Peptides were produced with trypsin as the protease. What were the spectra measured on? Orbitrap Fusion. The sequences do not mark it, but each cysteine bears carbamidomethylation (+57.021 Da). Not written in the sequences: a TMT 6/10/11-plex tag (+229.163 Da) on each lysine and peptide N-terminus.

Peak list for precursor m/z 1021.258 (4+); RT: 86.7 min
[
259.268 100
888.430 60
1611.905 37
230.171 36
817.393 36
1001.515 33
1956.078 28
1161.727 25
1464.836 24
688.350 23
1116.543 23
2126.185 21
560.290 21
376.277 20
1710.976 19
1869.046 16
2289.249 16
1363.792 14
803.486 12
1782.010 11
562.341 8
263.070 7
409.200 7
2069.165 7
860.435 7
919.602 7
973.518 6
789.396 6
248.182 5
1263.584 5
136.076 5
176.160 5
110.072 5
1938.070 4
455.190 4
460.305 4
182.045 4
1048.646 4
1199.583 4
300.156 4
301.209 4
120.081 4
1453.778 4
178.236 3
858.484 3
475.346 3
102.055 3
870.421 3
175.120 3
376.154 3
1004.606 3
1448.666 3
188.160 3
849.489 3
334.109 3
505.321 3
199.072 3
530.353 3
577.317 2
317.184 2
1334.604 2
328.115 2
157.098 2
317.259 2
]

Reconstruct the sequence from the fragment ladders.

Neutral mass 4081.003 Da (precursor m/z 1021.258, 4+).

y ladder as read from the C-terminus, with water plus a proton (19.018) as the base:
y1 376.277: +357.259 = K(+229.16)
y2 505.321: +129.044 = E
y3 562.341: +57.020 = G
y4 919.602: +357.261 = K(+229.16)
y5 1048.646: +129.044 = E
y6 1161.727: +113.081 = L/I
y8 1363.792: +202.065 = a gap, perhaps A + M, or D + S
y9 1464.836: +101.044 = T
y10 1611.905: +147.069 = F
y11 1710.976: +99.071 = V
y12 1782.010: +71.034 = A
y13 1869.046: +87.036 = S
y14 1956.078: +87.032 = S
y15 2069.165: +113.087 = L/I
y16 2126.185: +57.020 = G
y17 2289.249: +163.064 = Y
From the final y ion to the full peptide (MH+): 1792.76 = residues left unassigned

The b ions, taken from the N-terminus, build up from a proton (1.007):
b1 301.209: +300.202 = A with the terminal +229.16
b? 560.290: +259.081 = a gap, perhaps C(+57.02) + V, or M + Q
b? 688.350: +128.060 = Q
b? 817.393: +129.043 = E
b? 888.430: +71.037 = A
b? 1001.515: +113.085 = L/I
b? 1116.543: +115.028 = D
b? 1263.584: +147.041 = M(+15.99)
b? 1334.604: +71.020 = A
b? 1448.666: +114.062 = N

From b 1448.666, y 2289.249 and the neutral mass: 345.10 = residues left unassigned

The steps fix A[259.081]QEALDM[Oxidation]AN[345.10]YGLSSAVFT[202.065]LEKGEK, where a mass stands for residues that they leave open. Leu and Ile weigh the same, so both are written L.

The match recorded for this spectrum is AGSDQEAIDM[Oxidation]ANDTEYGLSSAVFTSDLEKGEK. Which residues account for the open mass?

The gap of 259.081 is GSD, calculated 259.080.
The gap of 345.10 is DTE, calculated 345.117.
The gap of 202.065 is SD, calculated 202.059.
Whole peptide: calculated 4080.993 Da, measured 4081.003.

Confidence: 0.99
Matched peaks: {"E immonium": 102.055, "F immonium": 120.081, "Y immonium": 136.076, "tag ion": 230.171, "internal-DM[Oxidation]": 263.070, "internal-AID": 300.156, "b(1)": 301.209, "internal-DM[Oxidation]A": 334.109, "internal-IDM[Oxidation]": 376.154, "y(1)": 376.277, "y(4)^2+": 460.305, "y(2)": 505.321, "b(4)": 560.290, "y(3)": 562.341, "b(5)": 688.350, "a(6)": 789.396, "b(6)": 817.393, "a(7)": 860.435, "b(7)-18": 870.421, "b(7)": 888.430, "y(4)": 919.602, "a(8)": 973.518, "b(8)": 1001.515, "y(5)": 1048.646, "b(9)": 1116.543, "y(6)": 1161.727, "b(10)-64": 1199.583, "b(10)": 1263.584, "b(11)": 1334.604, "y(8)": 1363.792, "b(12)": 1448.666, "y(9)": 1464.836, "y(10)": 1611.905, "y(11)": 1710.976, "y(12)": 1782.010, "y(13)": 1869.046, "y(14)-18": 1938.070, "y(14)": 1956.078, "y(15)": 2069.165, "y(16)": 2126.185, "y(17)": 2289.249}